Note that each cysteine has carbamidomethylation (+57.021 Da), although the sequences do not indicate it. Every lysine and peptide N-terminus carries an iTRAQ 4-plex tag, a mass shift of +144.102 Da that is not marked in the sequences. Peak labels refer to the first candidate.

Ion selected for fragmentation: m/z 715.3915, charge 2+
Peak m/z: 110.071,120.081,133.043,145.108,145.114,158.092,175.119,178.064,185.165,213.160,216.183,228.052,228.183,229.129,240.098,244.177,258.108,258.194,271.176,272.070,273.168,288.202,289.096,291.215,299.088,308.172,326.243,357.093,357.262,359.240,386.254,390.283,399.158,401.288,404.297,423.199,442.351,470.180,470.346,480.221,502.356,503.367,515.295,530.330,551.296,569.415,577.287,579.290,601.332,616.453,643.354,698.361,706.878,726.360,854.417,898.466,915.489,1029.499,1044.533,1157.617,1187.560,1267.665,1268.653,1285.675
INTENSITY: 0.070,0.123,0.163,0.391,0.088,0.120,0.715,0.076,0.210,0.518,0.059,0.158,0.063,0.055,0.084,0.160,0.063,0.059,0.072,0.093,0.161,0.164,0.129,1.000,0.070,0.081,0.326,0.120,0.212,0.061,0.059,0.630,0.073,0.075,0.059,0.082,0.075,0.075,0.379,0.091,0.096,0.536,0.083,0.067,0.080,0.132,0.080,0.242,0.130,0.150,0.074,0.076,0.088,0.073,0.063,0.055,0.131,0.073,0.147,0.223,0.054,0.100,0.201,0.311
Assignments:
175.119  y_1 +R
288.202  y_2 +L
401.288  y_3 +I
530.330  y_4 +E
915.489  y_7 +QQE
1044.533  y_8 +E
1157.617  y_9 +L
273.168  b_1 +Q
386.254  b_2 +L
515.295  b_3 +E
643.354  b_4 +Q
1029.499  b_7 +QEE
158.092  y_1-NH3
271.176  y_2-NH3
898.466  y_7-NH3
706.878  precursor-NH3^2
145.108  tag ion
Peptide candidates:
- QLEQQEEILR | 0.99
Mods: only the fixed ones | Elemental formula: C58[13C]3H104N17[15N]O21 | Explained intensity: 26% | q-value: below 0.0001 | Species: Mus musculus | Measured neutral mass: 1428.768 Da | Order taken from the database: Q5-E6

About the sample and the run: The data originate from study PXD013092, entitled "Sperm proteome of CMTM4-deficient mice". Sample organism: Mus musculus. Digestion enzyme: trypsin. The instrument used was Q Exactive.